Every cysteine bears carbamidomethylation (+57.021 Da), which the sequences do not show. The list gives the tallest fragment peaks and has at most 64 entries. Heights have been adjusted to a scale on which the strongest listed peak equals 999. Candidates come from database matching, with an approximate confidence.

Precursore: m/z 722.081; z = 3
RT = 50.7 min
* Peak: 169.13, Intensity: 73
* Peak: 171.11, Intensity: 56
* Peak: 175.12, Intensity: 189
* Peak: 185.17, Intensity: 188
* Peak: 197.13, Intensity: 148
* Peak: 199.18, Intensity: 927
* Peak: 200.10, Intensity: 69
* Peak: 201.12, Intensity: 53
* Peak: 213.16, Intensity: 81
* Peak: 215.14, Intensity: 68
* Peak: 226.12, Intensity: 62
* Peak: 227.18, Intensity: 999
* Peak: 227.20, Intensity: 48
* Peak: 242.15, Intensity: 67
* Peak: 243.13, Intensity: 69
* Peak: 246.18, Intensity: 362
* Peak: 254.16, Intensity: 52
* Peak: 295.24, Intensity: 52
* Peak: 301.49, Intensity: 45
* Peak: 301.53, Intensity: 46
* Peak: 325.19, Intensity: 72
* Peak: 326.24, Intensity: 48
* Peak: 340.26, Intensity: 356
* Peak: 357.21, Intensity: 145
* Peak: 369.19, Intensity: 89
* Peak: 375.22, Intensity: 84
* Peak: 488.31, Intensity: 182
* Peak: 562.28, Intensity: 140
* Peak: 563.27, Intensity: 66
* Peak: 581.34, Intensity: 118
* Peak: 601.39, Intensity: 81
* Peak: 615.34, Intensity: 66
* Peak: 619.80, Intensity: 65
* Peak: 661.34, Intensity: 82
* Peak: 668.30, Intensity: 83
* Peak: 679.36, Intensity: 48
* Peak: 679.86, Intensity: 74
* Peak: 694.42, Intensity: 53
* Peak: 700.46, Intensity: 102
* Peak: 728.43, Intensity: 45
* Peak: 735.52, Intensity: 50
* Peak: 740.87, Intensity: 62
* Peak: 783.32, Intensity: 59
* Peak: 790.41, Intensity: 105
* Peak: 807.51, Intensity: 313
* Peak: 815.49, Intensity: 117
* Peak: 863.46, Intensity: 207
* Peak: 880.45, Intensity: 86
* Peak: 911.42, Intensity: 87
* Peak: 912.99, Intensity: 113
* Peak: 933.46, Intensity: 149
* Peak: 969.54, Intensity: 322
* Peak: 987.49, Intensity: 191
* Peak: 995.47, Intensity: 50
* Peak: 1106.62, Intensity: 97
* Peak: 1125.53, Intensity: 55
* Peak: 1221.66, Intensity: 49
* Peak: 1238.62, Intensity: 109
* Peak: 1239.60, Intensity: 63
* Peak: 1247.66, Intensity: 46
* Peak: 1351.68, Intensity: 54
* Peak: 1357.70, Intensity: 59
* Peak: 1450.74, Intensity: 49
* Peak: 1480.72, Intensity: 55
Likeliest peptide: LLLVPRDPSDDKDVILEVK
Estimated confidence: very strong
Modifications: none
Share of listed intensity explained: 67%
Cleavages seen: 12 of 18
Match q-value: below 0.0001
Taxon: Streptomyces peucetius
Residues the ladder does not order: P5-D7, P8-D10, V18-K19
Identified fragments:
m/z 227.18: b2
m/z 199.18: a2
m/z 246.18: y2
m/z 340.26: b3
m/z 969.54: y17++
m/z 807.51: b7
m/z 863.46: y15++
m/z 185.17: internal LV-CO
m/z 488.31: y4
m/z 197.13: internal VP
m/z 357.21: y3-H2O
m/z 815.49: y7
m/z 912.99: y16++
m/z 700.46: y6
m/z 1106.62: b10
m/z 369.19: internal PRD
m/z 375.22: y3
m/z 668.30: internal PRDPSD
m/z 601.39: y5
m/z 213.16: internal LV
m/z 679.86: y12++ isotope
m/z 169.13: internal VP-CO
m/z 243.13: internal LE
m/z 215.14: internal LE-CO
m/z 1357.70: y12
m/z 254.16: internal PR
m/z 1221.66: b11
m/z 326.24: internal LLV
m/z 679.36: y12++

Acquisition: The biological material was derived from Streptomyces peucetius subsp. caesius. The digest was prepared with trypsin. For these measurements the instrument was Q Exactive HF and fragmentation was done by HCD.